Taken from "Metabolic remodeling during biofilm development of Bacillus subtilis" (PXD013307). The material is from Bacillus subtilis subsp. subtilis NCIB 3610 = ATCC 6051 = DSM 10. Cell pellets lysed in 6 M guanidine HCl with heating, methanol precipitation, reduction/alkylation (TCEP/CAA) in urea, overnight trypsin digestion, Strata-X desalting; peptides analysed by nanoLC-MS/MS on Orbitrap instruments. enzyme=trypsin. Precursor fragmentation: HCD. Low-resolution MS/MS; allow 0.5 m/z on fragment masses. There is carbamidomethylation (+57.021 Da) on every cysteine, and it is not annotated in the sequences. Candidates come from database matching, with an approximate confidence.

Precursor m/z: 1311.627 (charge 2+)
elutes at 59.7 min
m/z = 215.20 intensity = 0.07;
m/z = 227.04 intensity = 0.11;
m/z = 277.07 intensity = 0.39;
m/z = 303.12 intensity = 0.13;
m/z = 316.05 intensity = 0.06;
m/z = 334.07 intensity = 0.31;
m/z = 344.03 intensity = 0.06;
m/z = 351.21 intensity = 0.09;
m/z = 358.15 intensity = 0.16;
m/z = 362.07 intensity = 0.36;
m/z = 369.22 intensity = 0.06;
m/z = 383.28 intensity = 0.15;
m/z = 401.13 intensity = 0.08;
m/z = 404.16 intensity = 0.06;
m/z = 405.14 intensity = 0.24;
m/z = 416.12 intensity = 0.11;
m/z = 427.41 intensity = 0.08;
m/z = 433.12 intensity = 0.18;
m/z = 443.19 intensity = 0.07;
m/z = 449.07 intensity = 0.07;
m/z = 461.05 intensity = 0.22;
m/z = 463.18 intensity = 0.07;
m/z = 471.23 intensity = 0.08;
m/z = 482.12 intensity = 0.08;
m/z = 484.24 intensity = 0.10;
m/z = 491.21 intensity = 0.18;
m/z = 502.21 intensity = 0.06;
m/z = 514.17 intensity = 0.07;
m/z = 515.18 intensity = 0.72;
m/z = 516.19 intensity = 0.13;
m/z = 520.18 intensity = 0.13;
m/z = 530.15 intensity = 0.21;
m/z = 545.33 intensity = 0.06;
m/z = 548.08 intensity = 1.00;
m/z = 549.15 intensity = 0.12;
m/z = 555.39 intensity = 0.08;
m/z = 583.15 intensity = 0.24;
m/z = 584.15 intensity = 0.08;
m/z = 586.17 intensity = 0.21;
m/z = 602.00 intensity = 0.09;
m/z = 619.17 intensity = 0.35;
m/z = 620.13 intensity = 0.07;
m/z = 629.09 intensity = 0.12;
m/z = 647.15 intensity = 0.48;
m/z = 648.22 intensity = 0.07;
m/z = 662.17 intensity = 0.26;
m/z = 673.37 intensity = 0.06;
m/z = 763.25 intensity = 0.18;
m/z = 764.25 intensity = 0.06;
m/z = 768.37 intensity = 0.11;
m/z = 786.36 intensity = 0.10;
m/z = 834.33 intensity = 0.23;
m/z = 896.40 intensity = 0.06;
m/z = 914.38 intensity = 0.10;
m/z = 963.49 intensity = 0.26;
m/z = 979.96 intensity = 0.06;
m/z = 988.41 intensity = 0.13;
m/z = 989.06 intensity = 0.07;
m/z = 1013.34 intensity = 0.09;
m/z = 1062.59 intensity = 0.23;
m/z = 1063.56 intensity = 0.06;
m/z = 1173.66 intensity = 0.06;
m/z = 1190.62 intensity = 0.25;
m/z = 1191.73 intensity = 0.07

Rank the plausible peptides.
DVM(+15.99)EGVPEMLDSIQVEATFPDGVK
Confidence: 99%

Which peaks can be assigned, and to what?
548.08 [b5], 515.18 [y5], 647.15 [b6], 362.07 [b3], 619.17 [a6], 334.07 [a3], 662.17 [y6], 963.49 [y9], 1190.62 [y11], 1062.59 [y10], 834.33 [y8], 530.15 [b5-H2O], 491.21 [b4], 763.25 [y7], 303.12 [y3], 516.19 [y5 M+1], 988.41 [y18 2+], 520.18 [a5], 549.15 [b5 M+1], 629.09 [b6-H2O], 401.13 [y4-NH3], 1191.73 [y11 M+1], 463.18 [a4], 648.22 [b6 M+1], 1063.56 [y10 M+1], 344.03 [b3-H2O], 764.25 [y7 M+1]

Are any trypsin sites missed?
Zero.

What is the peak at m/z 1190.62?
m/z 1190.62 is due to y11, that is, the last 11 residues (QVEATFPDGVK), charge 1+.

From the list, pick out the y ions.
y3, y5, y6, y7, y8, y9, y10, y11 and y18.

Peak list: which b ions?
b3, b4, b5 and b6.